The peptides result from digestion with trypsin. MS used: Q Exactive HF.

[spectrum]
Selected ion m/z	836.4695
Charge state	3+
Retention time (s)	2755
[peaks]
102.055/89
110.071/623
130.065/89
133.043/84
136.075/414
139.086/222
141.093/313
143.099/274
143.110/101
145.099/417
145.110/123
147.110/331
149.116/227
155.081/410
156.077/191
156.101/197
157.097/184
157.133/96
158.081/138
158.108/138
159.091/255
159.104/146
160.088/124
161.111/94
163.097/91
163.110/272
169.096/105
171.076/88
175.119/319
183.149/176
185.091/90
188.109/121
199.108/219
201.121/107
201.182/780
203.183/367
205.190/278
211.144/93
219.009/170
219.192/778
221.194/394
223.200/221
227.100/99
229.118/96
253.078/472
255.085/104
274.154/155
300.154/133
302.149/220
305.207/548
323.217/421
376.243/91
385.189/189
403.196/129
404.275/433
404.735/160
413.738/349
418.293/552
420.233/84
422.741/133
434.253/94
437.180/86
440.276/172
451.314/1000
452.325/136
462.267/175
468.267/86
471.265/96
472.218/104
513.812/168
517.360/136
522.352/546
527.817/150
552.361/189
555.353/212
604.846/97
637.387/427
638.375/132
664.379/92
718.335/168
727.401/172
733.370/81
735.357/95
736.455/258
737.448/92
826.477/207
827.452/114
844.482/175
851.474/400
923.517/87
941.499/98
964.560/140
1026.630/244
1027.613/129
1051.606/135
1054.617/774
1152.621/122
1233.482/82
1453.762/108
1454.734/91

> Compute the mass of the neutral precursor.
The expression (m/z − 1.00728) × 3 evaluates to 2506.387 Da.

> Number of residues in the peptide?
Peptide length = 18 residues.

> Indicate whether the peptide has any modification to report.
Yes, the peptide bears an iTRAQ 8-plex tag on the N-terminus and an iTRAQ 8-plex tag on K18.

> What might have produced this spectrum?
(+304.21)-LHTTSPIPGFTSLDVDAK(+304.21) - 99%

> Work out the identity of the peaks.
| m/z | ion |
|---|---|
| 451.314 | y1 +K(+304.21) |
| 522.352 | y2 +A |
| 637.387 | y3 +D |
| 736.455 | y4 +V |
| 851.474 | y5 +D |
| 964.560 | y6 +L |
| 1051.606 | y7 +S |
| 1152.621 | y8 +T |
| 1453.762 | y11 +PGF |
| 727.401 | y11^2 |
| 418.293 | b1 +(+304.21)-L |
| 555.353 | b2 +H |
| 844.482 | b5 +TTS |
| 422.741 | b5^2 |
| 471.265 | b6^2 +P |
| 1054.617 | b7 +I |
| 527.817 | b7^2 |
| 604.846 | b9^2 +PG |
| 826.477 | b5-H2O |
| 413.738 | b5-H2O^2 |
| 923.517 | b6-H2O |
| 462.267 | b6-H2O^2 |
| 302.149 | internal PGF |
| 403.196 | internal PGFT |
| 110.071 | immonium H |

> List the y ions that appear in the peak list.
y1, y2, y3, y4, y5, y6, y7, y8 and y11.

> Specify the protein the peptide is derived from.
Beta-1,3-glucan binding protein (C7M84_011250, A0A423T1V1), residues 263 to 280.